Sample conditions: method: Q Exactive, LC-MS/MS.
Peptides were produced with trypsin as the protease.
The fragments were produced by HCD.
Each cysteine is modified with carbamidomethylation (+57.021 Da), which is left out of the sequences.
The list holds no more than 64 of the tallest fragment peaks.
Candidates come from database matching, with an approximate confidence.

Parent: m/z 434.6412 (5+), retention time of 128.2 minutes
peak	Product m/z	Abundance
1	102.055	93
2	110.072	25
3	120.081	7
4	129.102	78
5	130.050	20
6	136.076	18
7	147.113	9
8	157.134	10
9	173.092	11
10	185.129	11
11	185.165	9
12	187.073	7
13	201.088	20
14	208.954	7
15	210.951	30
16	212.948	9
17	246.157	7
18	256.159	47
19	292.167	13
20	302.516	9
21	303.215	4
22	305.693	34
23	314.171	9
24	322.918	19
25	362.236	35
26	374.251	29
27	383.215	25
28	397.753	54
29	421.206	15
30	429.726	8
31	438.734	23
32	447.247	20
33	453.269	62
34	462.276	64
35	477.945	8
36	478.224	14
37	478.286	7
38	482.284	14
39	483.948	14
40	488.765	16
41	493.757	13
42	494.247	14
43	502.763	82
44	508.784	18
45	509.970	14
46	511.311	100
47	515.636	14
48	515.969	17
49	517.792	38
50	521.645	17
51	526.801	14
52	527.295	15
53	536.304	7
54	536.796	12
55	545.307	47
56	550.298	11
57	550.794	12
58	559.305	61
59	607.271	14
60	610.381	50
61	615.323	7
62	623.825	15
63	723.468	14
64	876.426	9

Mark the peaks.
m/z 102.055: imm E
m/z 110.072: imm H
m/z 129.102: y1-H2O
m/z 136.076: imm Y
m/z 147.113: y1
m/z 157.134: internal AL-CO
m/z 173.092: internal EA-CO
m/z 185.129: internal AL
m/z 187.073: internal EG
m/z 201.088: internal EA
m/z 256.159: y4++
m/z 292.167: b2
m/z 303.215: y2
m/z 305.693: y5++
m/z 314.171: internal EAL
m/z 362.236: y6++
m/z 374.251: y3
m/z 397.753: y7++
m/z 421.206: b3
m/z 429.726: b7-H2O++
m/z 438.734: b7++
m/z 453.269: y8-H2O++
m/z 462.276: y8++
m/z 478.224: b4
m/z 483.948: y12+++
m/z 493.757: b8-H2O++
m/z 494.247: b8-NH3++
m/z 502.763: b8++
m/z 511.311: y4
m/z 517.792: y9-H2O++
m/z 521.645: y13+++
m/z 526.801: y9++
m/z 527.295: internal EIRQ
m/z 550.298: b9-H2O++
m/z 550.794: b9-NH3++
m/z 559.305: b9++
m/z 607.271: b5
m/z 610.381: y5
m/z 615.323: b10-NH3++
m/z 623.825: b10++
m/z 723.468: y6

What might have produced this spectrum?
KYEGEIRQLEEALVHARK (confidence 99%)

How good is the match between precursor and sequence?
Theoretical m/z 434.6413; mass error -0.3 ppm.

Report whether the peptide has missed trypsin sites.
3 altogether: after K1, R7 and R17.